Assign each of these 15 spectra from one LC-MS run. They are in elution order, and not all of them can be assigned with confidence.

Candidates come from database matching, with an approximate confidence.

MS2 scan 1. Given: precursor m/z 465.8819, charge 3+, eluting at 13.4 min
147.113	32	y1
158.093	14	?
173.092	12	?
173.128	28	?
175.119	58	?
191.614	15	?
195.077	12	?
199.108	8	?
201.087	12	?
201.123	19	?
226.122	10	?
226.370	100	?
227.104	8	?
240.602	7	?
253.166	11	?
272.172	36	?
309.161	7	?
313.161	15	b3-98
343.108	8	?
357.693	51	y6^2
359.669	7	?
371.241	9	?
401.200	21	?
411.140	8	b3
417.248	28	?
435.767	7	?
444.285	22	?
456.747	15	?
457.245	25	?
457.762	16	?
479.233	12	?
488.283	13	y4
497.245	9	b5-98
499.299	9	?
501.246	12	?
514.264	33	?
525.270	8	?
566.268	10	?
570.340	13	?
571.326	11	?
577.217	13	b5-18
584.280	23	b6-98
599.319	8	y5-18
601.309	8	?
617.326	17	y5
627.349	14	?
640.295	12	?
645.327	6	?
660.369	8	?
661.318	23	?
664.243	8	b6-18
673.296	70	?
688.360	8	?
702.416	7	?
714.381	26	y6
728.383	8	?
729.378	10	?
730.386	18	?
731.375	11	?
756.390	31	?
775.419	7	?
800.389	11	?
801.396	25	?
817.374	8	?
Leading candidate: SRS(ph)PSSPELNNK (0.80); S(ph)RSPSSPELNNK (0.20)
Protein: Serine/arginine repetitive matrix protein 2 (SRRM2, Q9UQ35); Species: Homo sapiens

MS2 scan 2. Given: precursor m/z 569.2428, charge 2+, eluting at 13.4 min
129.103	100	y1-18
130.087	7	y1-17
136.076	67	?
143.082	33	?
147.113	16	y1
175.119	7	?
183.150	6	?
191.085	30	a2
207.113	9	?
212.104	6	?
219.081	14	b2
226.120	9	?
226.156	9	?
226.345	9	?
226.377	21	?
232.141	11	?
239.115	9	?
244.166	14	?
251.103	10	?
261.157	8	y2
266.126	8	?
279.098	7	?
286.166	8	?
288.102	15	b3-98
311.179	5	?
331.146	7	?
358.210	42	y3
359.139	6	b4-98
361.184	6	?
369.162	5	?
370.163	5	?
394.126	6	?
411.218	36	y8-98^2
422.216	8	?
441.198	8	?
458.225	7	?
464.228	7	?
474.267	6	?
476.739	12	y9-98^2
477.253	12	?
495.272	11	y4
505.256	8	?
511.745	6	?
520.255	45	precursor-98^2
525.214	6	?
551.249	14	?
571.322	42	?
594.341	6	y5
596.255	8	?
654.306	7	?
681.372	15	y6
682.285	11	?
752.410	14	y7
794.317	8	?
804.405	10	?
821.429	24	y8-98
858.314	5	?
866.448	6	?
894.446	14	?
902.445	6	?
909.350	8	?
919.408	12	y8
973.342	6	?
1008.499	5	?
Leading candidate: SMS(ph)ASVHPNK (0.99)
Chemical formula: C43H73N14O18PS; Precursor mass error: +2.2 ppm; Protein: Serine/threonine-protein kinase MARK2 (MARK2, Q7KZI7); Species: Homo sapiens

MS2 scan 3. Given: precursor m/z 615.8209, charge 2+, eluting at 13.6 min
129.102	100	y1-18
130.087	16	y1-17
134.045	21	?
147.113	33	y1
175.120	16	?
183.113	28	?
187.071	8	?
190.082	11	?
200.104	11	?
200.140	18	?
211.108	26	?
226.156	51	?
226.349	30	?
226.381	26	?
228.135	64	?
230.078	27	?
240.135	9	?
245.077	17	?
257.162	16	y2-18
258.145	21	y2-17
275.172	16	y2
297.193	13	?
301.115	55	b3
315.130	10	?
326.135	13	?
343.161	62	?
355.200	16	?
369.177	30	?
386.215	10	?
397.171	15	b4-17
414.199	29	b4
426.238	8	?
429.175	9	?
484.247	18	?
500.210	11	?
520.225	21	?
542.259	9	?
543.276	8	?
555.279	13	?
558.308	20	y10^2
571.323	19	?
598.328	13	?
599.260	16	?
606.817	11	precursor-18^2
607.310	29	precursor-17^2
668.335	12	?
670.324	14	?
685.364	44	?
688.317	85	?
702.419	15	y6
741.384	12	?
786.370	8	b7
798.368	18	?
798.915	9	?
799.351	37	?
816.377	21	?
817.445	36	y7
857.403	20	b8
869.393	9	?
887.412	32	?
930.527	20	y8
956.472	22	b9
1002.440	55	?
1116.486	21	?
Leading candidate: N(deam)GQIDKEAVQK (0.99)
Chemical formula: C51H87N15O20; Precursor mass error: +1.7 ppm; Protein: ATP-dependent 6-phosphofructokinase, platelet type (PFKP, Q01813); Species: Homo sapiens

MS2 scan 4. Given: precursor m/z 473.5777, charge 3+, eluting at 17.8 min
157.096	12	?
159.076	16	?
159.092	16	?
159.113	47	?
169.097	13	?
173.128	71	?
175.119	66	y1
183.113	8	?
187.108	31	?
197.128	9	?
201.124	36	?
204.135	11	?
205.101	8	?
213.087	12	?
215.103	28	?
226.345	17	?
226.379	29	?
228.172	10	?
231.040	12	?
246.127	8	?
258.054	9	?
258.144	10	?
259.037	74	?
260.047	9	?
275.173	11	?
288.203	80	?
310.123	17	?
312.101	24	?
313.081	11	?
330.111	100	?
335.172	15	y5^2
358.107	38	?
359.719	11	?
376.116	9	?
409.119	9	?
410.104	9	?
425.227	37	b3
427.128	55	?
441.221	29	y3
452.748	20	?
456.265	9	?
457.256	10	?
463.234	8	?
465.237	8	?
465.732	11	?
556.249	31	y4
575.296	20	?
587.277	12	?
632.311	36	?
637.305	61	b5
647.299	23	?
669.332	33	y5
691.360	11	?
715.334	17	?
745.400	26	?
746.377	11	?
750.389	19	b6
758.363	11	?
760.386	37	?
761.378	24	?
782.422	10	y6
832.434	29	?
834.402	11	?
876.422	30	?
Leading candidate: (cam)-RPNPDILDHER (0.55)

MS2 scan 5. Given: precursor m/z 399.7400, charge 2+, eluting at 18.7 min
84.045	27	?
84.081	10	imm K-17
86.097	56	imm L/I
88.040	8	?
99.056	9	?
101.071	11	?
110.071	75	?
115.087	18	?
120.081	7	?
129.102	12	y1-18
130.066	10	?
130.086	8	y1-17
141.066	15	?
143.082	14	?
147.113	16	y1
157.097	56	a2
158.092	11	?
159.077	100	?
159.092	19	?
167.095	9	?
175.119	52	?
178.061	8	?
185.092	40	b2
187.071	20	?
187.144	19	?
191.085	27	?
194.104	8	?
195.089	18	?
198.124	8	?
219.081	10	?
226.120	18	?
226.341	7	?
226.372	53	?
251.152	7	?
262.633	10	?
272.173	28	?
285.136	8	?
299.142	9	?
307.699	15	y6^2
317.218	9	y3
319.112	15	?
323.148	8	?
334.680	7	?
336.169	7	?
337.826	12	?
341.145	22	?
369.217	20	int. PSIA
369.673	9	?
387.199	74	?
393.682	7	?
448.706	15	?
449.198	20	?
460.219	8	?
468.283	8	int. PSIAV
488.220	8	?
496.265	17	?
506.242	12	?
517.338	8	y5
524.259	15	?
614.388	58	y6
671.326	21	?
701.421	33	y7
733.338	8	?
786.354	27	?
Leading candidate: PSPSIAVK (0.98)
Chemical formula: C36H63N9O11; Precursor mass error: +0.9 ppm; Protein: Zinc finger and BTB domain-containing protein 21 (ZBTB21, Q9ULJ3); Species: Homo sapiens

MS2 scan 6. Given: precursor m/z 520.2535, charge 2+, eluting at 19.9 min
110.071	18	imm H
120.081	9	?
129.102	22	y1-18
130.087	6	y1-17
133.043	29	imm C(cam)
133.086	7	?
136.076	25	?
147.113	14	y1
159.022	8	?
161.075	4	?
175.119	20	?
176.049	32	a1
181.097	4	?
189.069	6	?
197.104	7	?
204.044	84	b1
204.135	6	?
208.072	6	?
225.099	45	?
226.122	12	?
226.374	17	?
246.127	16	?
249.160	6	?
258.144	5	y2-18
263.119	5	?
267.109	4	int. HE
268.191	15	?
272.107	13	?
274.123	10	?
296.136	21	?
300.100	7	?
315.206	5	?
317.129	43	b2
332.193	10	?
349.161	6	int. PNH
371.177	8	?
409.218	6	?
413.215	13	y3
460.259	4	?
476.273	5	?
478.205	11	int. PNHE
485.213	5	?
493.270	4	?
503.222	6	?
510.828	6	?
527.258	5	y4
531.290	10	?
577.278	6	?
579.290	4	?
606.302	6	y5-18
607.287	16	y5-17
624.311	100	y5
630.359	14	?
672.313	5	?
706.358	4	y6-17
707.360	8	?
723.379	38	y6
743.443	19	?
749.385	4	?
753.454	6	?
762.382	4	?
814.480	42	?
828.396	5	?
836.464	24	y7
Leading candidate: (carb)-C(cam)IVPNHEK (0.90)
Chemical formula: C43H70N14O14S; Precursor mass error: +0.8 ppm; Protein: Myosin-14 (MYH14, Q7Z406); Species: Homo sapiens

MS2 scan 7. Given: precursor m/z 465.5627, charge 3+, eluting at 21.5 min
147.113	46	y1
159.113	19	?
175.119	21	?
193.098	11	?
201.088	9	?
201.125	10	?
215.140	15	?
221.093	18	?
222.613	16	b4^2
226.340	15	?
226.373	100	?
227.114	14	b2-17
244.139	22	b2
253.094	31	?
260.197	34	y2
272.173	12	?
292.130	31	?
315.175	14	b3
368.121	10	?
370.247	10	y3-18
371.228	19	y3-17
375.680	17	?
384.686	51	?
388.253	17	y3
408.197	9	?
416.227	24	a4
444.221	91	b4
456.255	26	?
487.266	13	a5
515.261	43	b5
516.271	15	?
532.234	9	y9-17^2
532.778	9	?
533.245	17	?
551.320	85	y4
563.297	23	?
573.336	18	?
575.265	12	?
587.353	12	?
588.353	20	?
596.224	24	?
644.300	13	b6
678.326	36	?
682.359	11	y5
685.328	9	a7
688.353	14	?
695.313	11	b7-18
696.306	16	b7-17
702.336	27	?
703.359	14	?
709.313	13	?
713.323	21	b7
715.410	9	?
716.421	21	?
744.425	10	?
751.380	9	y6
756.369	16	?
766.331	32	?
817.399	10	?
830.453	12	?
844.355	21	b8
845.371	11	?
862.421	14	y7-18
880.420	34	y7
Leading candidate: SRAEAES(-h2o)MYQIK (0.90)
Chemical formula: C59H95N17O20S; Precursor mass error: +0.2 ppm; Protein: Keratin, type II cytoskeletal 8 (KRT8, P05787); Species: Homo sapiens

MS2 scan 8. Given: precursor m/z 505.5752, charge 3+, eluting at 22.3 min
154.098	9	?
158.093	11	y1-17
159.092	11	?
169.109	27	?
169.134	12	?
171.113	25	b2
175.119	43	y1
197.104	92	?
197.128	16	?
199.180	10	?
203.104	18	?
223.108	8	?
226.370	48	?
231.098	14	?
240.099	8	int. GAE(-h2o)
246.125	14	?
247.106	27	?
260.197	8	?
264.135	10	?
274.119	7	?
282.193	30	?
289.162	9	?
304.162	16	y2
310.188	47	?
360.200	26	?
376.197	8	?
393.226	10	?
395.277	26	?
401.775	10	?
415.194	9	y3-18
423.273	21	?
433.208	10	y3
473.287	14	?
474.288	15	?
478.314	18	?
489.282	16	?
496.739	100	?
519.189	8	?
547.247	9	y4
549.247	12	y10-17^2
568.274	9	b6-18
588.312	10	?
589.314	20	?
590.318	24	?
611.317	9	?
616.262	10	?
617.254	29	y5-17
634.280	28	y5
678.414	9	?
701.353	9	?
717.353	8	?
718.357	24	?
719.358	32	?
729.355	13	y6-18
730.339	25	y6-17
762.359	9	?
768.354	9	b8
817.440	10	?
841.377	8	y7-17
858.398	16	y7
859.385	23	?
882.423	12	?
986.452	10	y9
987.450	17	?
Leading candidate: AVTEQGAE(-h2o)LSNEER (0.55); AVT(-h2o)EQGAELSNEER (0.10); AVTE(-h2o)QGAELSNEER (0.10)

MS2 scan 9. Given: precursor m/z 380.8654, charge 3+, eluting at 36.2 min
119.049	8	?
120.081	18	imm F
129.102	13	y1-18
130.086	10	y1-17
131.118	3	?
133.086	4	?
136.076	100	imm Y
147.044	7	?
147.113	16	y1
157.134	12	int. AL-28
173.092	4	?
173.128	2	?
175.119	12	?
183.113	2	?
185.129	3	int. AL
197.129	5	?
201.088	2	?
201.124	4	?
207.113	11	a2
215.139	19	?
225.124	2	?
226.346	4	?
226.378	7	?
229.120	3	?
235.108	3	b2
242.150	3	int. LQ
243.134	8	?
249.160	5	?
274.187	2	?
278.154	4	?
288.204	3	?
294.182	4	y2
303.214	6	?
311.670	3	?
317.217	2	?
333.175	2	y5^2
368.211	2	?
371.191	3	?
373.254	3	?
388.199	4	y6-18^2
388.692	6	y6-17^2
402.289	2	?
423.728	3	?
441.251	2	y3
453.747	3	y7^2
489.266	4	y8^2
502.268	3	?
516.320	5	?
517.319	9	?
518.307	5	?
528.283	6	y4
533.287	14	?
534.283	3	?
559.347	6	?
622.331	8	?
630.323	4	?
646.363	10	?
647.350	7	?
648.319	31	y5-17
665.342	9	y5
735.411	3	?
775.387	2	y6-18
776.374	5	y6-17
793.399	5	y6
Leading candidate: YALQHSFFK (0.99)
Chemical formula: C56H77N13O13; Precursor mass error: -1.8 ppm; Protein: Dual specificity tyrosine-phosphorylation-regulated kinase 1A (DYRK1A, Q13627); Species: Homo sapiens

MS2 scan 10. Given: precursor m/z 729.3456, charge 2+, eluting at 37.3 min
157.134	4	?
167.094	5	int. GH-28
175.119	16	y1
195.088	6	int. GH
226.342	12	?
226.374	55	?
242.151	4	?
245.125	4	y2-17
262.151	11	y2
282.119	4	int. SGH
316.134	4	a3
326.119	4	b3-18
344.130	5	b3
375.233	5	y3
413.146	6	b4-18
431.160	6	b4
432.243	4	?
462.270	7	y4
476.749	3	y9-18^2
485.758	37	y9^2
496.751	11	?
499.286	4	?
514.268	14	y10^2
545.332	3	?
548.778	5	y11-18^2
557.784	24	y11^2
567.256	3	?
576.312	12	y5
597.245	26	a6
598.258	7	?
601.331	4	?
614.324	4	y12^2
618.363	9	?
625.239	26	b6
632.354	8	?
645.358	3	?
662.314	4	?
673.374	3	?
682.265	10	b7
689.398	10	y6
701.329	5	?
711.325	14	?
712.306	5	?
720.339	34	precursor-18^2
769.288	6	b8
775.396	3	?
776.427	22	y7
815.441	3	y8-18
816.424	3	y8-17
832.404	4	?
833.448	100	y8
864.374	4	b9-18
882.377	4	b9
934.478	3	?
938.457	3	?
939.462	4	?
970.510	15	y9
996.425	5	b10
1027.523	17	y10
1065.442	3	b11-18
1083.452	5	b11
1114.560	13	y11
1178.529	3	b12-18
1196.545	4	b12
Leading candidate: C(pyrocam)SISGHGSLNSISR (0.75)

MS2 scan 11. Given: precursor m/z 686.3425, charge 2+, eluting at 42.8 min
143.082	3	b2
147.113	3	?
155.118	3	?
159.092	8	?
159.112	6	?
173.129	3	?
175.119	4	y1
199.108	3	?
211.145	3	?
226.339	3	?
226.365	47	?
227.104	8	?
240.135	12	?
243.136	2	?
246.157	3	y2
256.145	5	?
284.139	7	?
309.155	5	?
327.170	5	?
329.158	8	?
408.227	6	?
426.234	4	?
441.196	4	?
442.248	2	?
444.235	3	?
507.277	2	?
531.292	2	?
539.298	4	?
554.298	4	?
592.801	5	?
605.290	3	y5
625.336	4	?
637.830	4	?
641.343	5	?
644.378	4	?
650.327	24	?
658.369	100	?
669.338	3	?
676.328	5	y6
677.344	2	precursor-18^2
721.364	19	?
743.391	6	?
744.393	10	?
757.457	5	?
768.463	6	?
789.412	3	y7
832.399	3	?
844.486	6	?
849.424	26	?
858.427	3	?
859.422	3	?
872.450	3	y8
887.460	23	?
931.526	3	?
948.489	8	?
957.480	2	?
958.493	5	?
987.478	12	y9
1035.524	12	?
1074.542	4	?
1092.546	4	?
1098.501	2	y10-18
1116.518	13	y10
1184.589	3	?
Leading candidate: AALEDT(-h2o)LAETEAR (0.30); AALED(-h2o)TLAETEAR (0.05)

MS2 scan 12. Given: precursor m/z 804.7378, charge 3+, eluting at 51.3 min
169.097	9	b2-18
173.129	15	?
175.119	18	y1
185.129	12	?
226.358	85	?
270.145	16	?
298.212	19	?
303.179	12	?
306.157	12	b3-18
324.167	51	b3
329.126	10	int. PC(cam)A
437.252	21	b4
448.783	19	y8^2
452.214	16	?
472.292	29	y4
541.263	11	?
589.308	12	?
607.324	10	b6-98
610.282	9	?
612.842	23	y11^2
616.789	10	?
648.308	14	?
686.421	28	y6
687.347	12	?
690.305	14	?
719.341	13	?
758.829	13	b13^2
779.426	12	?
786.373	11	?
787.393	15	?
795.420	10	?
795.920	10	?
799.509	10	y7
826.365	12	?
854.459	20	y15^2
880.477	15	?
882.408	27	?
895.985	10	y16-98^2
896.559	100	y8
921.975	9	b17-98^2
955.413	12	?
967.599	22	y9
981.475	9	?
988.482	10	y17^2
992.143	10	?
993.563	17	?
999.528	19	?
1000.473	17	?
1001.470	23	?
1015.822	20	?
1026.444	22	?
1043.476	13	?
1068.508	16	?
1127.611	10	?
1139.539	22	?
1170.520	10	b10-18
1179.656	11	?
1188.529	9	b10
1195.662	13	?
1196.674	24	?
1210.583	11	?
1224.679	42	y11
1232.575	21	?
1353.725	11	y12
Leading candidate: SVHIST(ph)PEKEPC(cam)APLTIPSIR (0.85); SVHIS(ph)TPEKEPC(cam)APLTIPSIR (0.10)
Chemical formula: C102H171N28O35PS; Precursor mass error: -0.2 ppm; Protein: Protein ITPRID2 (ITPRID2, P28290); Species: Homo sapiens

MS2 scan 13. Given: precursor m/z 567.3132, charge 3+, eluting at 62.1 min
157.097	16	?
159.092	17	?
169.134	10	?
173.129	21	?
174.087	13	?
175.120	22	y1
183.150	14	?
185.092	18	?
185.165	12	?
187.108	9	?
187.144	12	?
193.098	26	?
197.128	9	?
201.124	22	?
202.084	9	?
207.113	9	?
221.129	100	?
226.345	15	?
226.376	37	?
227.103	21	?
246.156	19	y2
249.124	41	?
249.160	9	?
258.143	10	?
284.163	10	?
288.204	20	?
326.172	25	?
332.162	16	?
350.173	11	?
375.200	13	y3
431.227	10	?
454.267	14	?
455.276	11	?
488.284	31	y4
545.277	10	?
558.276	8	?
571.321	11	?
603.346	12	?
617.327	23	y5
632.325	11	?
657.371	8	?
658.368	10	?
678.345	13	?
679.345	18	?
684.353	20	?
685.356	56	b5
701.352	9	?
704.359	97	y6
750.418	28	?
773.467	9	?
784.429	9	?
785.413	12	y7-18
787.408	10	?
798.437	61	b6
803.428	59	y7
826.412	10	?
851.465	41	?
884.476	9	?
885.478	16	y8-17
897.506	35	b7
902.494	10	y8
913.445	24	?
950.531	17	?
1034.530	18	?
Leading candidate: K(cam)QELELVVSELEAR (0.30); (cam)-KQELELVVSELEAR (0.20); KQE(cam)LELVVSELEAR (0.10); KQELE(cam)LVVSELEAR (0.10)

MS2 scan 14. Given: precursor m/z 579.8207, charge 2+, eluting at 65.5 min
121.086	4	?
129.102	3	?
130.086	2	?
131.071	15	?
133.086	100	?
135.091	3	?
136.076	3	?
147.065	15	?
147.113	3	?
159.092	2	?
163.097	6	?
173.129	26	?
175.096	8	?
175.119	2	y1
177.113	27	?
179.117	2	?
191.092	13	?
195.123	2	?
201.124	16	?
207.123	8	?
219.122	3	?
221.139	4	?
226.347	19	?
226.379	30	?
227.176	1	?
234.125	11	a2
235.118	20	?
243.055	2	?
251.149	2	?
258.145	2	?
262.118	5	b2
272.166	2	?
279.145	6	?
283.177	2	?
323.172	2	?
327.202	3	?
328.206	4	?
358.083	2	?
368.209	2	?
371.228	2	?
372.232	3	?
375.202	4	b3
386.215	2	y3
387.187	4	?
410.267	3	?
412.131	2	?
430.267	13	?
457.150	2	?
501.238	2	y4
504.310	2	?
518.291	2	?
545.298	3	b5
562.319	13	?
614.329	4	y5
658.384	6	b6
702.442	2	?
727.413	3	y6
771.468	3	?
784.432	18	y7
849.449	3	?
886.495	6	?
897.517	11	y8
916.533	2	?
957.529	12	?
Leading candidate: NFLGLLDNPR (0.90)
Chemical formula: C52H83N15O15; Precursor mass error: +6.5 ppm; Protein: Serine palmitoyltransferase 1 (SPTLC1, O15269); Species: Homo sapiens

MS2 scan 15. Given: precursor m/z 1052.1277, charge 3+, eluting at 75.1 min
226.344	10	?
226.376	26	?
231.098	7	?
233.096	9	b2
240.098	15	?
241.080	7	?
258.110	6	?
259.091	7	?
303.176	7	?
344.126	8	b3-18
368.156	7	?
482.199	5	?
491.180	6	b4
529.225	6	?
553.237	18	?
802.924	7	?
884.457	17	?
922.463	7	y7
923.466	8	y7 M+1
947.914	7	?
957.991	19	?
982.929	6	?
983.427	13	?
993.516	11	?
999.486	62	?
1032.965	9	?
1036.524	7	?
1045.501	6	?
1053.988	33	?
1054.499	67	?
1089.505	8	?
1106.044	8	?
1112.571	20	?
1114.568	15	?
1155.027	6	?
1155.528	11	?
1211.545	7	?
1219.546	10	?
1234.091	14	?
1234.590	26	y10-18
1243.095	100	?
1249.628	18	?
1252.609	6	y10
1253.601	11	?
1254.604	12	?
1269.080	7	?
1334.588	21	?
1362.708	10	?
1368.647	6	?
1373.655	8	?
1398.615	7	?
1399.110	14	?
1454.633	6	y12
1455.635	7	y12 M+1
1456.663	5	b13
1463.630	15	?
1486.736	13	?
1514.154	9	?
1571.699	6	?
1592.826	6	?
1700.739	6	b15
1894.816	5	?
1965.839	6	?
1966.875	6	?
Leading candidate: MTEEEVEMLVAGHEDSN(deam)GC(cam)INYEELVR (0.45)

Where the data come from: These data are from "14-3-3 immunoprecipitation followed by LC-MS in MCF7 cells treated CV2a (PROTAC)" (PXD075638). The sample was prepared from Homo sapiens. The study tests whether a molecular glue-based PROTAC (CV2a), linking a 14-3-3/ERα stabilizer to a VHL ligand, stabilizes the 14-3-3/ERα complex in cells. MCF7 cells were treated with vehicle (DMSO) or 10 µM CV2a for 6 or 24 h, and endogenous 14-3-3 was immunoprecipitated and its interactors were profiled by label-free LC-MS/MS. The sample: strain: MCF7; material: cells; extract: pan-14-3-3 immunoprecipitation. For digestion, trypsin was used. Spectra were acquired by HCD fragmentation; the instrument was Orbitrap Exploris 480.